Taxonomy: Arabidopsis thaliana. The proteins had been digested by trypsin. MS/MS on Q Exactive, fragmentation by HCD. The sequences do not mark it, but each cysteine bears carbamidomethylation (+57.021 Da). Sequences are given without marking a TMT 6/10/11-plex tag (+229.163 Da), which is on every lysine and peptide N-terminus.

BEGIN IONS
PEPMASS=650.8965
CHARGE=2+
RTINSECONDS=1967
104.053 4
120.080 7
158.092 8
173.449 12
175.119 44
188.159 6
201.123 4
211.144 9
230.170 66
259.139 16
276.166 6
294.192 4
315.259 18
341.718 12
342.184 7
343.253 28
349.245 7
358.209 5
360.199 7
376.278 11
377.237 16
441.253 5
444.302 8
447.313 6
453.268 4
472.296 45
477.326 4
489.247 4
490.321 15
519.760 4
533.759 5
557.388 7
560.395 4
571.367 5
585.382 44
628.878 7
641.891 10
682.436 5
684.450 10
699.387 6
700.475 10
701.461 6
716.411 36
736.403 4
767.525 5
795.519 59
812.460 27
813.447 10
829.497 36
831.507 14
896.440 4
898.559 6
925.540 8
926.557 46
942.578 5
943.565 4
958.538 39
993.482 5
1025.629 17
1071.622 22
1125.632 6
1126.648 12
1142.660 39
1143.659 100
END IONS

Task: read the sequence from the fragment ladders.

The precursor ion (m/z 650.8965, charge 2+) has a neutral mass of 1299.778 Da.

y ladder as read from the C-terminus, with water plus a proton (19.018) as the base:
y1 175.119: +156.101 = R
y2 276.166: +101.047 = T
y ion 716.411: +440.245 = a gap, left open
y ion 829.497: +113.086 = L/I
y ion 958.538: +129.041 = E
Step from the final y ion to the whole peptide (MH+): 342.25 = L/I with the terminal +229.16

From a start of one proton (1.007), the b ions read from the N-terminal end:
b1 343.253: +342.246 = L/I with the terminal +229.16
b2 472.296: +129.043 = E
b3 585.382: +113.086 = L/I
b4 682.436: +97.054 = P
b5 795.519: +113.083 = L/I
b6 926.557: +131.038 = M
b7 1025.629: +99.072 = V
Step from the last b ion to MH+ less water: 257.15 = tentatively R + T, order unknown

This spectrum was matched to LELPLMVTR, which has a computed mass of 1299.779 Da. The masses do not tell L from I, so that choice is not read from the ladders.

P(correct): 99%
Peak identities: y1 at 175.12, y2 at 276.17, y6 at 716.41, y7 at 829.50, y8 at 958.54, b1 at 343.25, b2 at 472.30, b3 at 585.38, b4 at 682.44, b5 at 795.52, b6 at 926.56, b7 at 1025.63, y1-NH3 at 158.09, y2-NH3 at 259.14, y3-NH3 at 358.21, y4-NH3 at 489.25, y6-NH3 at 699.39, y7-NH3 at 812.46, a1 at 315.26, a2 at 444.30, a3 at 557.39, a5 at 767.53, a6 at 898.56, p-H2O^2+ at 641.89, int(VT) at 201.12, int(LP) at 211.14, int(PLM) at 342.18, int(PLMV) at 441.25, int(ELPL) at 453.27, M immonium at 104.05, intact tag at 230.17